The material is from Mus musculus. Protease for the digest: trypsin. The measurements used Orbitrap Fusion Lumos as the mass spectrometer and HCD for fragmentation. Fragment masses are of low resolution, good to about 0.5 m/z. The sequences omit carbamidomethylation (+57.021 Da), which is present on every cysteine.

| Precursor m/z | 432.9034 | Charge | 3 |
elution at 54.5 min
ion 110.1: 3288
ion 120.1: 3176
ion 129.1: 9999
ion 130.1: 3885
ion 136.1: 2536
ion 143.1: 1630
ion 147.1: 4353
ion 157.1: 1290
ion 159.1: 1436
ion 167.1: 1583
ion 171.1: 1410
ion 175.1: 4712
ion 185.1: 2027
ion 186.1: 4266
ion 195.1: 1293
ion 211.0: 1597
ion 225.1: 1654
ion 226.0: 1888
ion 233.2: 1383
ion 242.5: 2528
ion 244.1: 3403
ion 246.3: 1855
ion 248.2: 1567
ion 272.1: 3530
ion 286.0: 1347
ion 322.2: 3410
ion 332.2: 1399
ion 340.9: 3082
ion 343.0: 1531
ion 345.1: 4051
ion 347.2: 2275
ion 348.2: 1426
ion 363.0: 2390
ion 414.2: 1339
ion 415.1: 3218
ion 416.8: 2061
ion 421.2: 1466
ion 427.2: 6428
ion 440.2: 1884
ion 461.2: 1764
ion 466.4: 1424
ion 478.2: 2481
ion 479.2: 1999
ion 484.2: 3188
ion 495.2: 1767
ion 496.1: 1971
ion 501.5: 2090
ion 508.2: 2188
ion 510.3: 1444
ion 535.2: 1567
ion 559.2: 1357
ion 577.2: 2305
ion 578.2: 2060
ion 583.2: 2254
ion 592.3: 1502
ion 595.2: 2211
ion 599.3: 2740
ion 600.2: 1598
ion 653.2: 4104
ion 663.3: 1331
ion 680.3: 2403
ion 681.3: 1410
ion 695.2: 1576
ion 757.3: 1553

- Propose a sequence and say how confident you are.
  EMDKLPVHSIK [99%]

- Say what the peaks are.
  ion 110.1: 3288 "imm(H)"
ion 120.1: 3176 "unknown"
ion 129.1: 9999 "y1-H2O"
ion 130.1: 3885 "unknown"
ion 136.1: 2536 "unknown"
ion 143.1: 1630 "unknown"
ion 147.1: 4353 "y1"
ion 157.1: 1290 "unknown"
ion 159.1: 1436 "unknown"
ion 167.1: 1583 "unknown"
ion 171.1: 1410 "unknown"
ion 175.1: 4712 "unknown"
ion 185.1: 2027 "unknown"
ion 186.1: 4266 "unknown"
ion 195.1: 1293 "unknown"
ion 211.0: 1597 "unknown"
ion 225.1: 1654 "unknown"
ion 226.0: 1888 "unknown"
ion 233.2: 1383 "unknown"
ion 242.5: 2528 "unknown"
ion 244.1: 3403 "unknown"
ion 246.3: 1855 "unknown"
ion 248.2: 1567 "unknown"
ion 272.1: 3530 "unknown"
ion 286.0: 1347 "unknown"
ion 322.2: 3410 "unknown"
ion 332.2: 1399 "unknown"
ion 340.9: 3082 "y6^2+"
ion 343.0: 1531 "unknown"
ion 345.1: 4051 "unknown"
ion 347.2: 2275 "y3"
ion 348.2: 1426 "unknown"
ion 363.0: 2390 "unknown"
ion 414.2: 1339 "unknown"
ion 415.1: 3218 "unknown"
ion 416.8: 2061 "unknown"
ion 421.2: 1466 "unknown"
ion 427.2: 6428 "prec-H2O^3+"
ion 440.2: 1884 "unknown"
ion 461.2: 1764 "y8^2+"
ion 466.4: 1424 "unknown"
ion 478.2: 2481 "unknown"
ion 479.2: 1999 "unknown"
ion 484.2: 3188 "y4"
ion 495.2: 1767 "unknown"
ion 496.1: 1971 "unknown"
ion 501.5: 2090 "unknown"
ion 508.2: 2188 "unknown"
ion 510.3: 1444 "unknown"
ion 535.2: 1567 "unknown"
ion 559.2: 1357 "unknown"
ion 577.2: 2305 "unknown"
ion 578.2: 2060 "unknown"
ion 583.2: 2254 "y5"
ion 592.3: 1502 "unknown"
ion 595.2: 2211 "unknown"
ion 599.3: 2740 "unknown"
ion 600.2: 1598 "unknown"
ion 653.2: 4104 "unknown"
ion 663.3: 1331 "unknown"
ion 680.3: 2403 "y6"
ion 681.3: 1410 "y6 isotope"
ion 695.2: 1576 "unknown"
ion 757.3: 1553 "unknown"

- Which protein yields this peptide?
  General transcription factor 3C polypeptide 4 (Gtf3c4, Q8BMQ2), residues 361 to 371.